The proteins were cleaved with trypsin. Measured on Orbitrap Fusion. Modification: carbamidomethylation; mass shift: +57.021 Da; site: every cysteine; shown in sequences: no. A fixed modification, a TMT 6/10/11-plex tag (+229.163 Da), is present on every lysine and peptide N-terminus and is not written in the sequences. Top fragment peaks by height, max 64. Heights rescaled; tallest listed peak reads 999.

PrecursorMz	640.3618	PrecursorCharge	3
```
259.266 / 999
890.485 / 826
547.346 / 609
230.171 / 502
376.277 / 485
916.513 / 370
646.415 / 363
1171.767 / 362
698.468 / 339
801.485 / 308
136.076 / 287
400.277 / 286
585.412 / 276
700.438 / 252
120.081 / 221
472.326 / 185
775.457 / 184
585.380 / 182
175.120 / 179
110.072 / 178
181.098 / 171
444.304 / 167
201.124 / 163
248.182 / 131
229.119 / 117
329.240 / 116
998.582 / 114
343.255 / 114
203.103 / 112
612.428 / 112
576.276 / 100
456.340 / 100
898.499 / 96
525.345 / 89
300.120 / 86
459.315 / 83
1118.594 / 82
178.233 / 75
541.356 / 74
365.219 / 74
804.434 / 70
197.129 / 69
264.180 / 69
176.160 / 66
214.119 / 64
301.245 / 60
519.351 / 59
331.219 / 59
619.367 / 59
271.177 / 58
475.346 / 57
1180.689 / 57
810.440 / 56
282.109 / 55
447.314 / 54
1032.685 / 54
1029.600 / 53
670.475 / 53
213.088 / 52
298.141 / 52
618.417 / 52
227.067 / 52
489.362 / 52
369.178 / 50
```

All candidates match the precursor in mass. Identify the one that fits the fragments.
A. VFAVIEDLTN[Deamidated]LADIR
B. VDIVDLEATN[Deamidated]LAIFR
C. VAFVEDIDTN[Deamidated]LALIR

Answer: C
Ion matches (b and y): 5 for A, 2 for B and 14 for C.

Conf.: 99%
Annotation: y1 175.120; y4 472.326; y5 585.412; y6 700.438; y7 801.485; y8 916.513; y9 1029.600; b1 329.240; b2 400.277; b3 547.346; b4 646.415; b5 775.457; b6 890.485; b8 1118.594; y2-NH3 271.177; y8-H2O 898.499; a1 301.245; a3 519.351; a4 618.417; internal-VE-CO 201.124; internal-VE 229.119; immonium F 120.081; whole tag 230.171